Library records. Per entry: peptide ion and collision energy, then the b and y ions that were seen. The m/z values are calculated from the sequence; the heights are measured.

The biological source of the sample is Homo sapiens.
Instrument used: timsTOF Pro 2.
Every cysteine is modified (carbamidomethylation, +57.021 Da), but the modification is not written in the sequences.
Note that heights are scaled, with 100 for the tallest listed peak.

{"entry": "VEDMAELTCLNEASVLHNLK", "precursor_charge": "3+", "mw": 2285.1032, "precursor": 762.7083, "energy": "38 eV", "peakList": {"260.197": [72, "y_2"], "344.145": [96, "b_3"], "374.240": [80, "y_3"], "475.186": [64, "b_4"], "511.299": [37, "y_4"], "546.223": [54, "b_5"], "624.383": [51, "y_5"], "675.265": [62, "b_6"], "699.364": [87, "y_12(2+)"], "723.451": [48, "y_6"], "749.888": [56, "y_13(2+)"], "788.349": [32, "b_7"], "806.430": [53, "y_14(2+)"], "810.483": [34, "y_7"], "870.951": [91, "y_15(2+)"], "881.520": [36, "y_8"], "889.397": [28, "b_8"], "906.470": [100, "y_16(2+)"], "956.943": [38, "b_17(2+)"], "971.990": [38, "y_17(2+)"], "1010.563": [24, "y_9"], "1029.503": [31, "y_18(2+)"], "1070.506": [38, "b_19(2+)"], "1094.025": [38, "y_19(2+)"], "1124.606": [64, "y_10"], "1611.852": [6, "y_14"]}}

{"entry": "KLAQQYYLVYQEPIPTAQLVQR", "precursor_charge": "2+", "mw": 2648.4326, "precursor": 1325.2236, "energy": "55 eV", "peakList": {"569.341": [38, "b_5"], "732.404": [42, "b_6"], "895.467": [71, "b_7"], "912.526": [50, "y_8"], "1107.620": [100, "b_9"], "1122.663": [44, "y_10"], "1251.706": [37, "y_11"], "1542.828": [34, "y_13"], "1641.896": [48, "y_14"]}}

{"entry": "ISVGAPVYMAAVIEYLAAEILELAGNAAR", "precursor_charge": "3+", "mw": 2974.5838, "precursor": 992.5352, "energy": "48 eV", "peakList": {"488.258": [100, "y_5"], "559.295": [74, "y_6"], "1027.589": [51, "y_10"], "1029.565": [56, "y_20(2+)"], "1227.669": [27, "y_12"]}}

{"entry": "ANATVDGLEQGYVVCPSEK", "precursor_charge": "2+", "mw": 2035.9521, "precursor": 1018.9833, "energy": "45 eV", "peakList": {"457.241": [81, "b_5"], "460.240": [100, "y_4"], "572.267": [8, "b_6"], "620.271": [48, "y_5"], "629.289": [44, "b_7"], "719.339": [59, "y_6"], "742.373": [62, "b_8"], "818.408": [52, "y_7"], "871.416": [52, "b_9"], "1038.492": [53, "y_9"], "1166.551": [32, "y_10"], "1219.559": [36, "b_12"], "1417.696": [40, "b_14"], "1465.699": [20, "y_13"], "1580.726": [24, "y_14"]}}

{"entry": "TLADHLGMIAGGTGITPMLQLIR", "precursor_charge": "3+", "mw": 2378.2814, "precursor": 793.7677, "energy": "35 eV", "peakList": {"286.176": [5, "b_3"], "435.765": [66, "y_7(2+)"], "486.289": [91, "y_8(2+)"], "512.268": [59, "b_10(2+)"], "529.346": [69, "y_4"], "538.262": [48, "b_5"], "569.290": [49, "b_12(2+)"], "619.814": [39, "b_13(2+)"], "642.430": [57, "y_5"], "648.324": [55, "b_14(2+)"], "651.346": [45, "b_6"], "704.866": [62, "b_15(2+)"], "708.367": [41, "b_7"], "755.390": [83, "b_16(2+)"], "770.948": [34, "y_15(2+)"], "773.470": [29, "y_6"], "839.408": [41, "b_8"], "870.523": [80, "y_7"], "952.492": [35, "b_9"], "971.571": [100, "y_8"], "1023.529": [27, "b_10"], "1080.551": [38, "b_11"], "1083.082": [54, "y_21(2+)"], "1084.655": [34, "y_9"], "1137.572": [33, "b_12"], "1141.676": [44, "y_10"], "1295.641": [29, "b_14"], "1356.767": [38, "y_13"], "1509.773": [32, "b_16"]}}

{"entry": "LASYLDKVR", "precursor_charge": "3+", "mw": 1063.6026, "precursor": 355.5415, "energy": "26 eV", "peakList": {"274.187": [39, "y_2"], "402.282": [100, "y_3"], "440.748": [44, "y_7(2+)"], "517.309": [49, "y_4"], "630.393": [56, "y_5"], "793.457": [90, "y_6"], "880.489": [31, "y_7"], "890.498": [16, "b_8"]}}

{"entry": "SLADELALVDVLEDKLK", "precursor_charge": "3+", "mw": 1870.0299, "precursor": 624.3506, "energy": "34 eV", "peakList": {"260.197": [21, "y_2"], "272.160": [21, "b_3"], "373.226": [16, "y_6(2+)"], "387.187": [23, "b_4"], "388.292": [20, "y_3"], "422.761": [31, "y_7(2+)"], "480.274": [23, "y_8(2+)"], "503.319": [31, "y_4"], "516.230": [19, "b_5"], "529.808": [44, "y_9(2+)"], "586.350": [25, "y_10(2+)"], "621.869": [65, "y_11(2+)"], "629.314": [17, "b_6"], "632.361": [45, "y_5"], "678.411": [23, "y_12(2+)"], "700.351": [24, "b_7"], "742.932": [19, "y_13(2+)"], "745.445": [19, "y_6"], "800.446": [23, "y_14(2+)"], "813.435": [22, "b_8"], "835.964": [65, "y_15(2+)"], "844.514": [28, "y_7"], "912.504": [19, "b_9"], "959.541": [100, "y_8"], "1058.609": [51, "y_9"], "1171.693": [21, "y_10"], "1242.730": [3, "y_11"], "1355.814": [13, "y_12"]}}

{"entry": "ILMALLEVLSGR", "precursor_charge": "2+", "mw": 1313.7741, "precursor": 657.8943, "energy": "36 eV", "peakList": {"227.175": [59, "b_2"], "319.172": [39, "y_3"], "358.216": [35, "b_3"], "429.253": [29, "b_4"], "432.257": [50, "y_4"], "531.325": [29, "y_5"], "542.337": [24, "b_5"], "655.421": [35, "b_6"], "660.367": [80, "y_6"], "773.452": [100, "y_7"], "784.464": [15, "b_7"], "886.536": [35, "y_8"], "957.573": [54, "y_9"], "1088.613": [56, "y_10"], "1201.697": [35, "y_11"]}}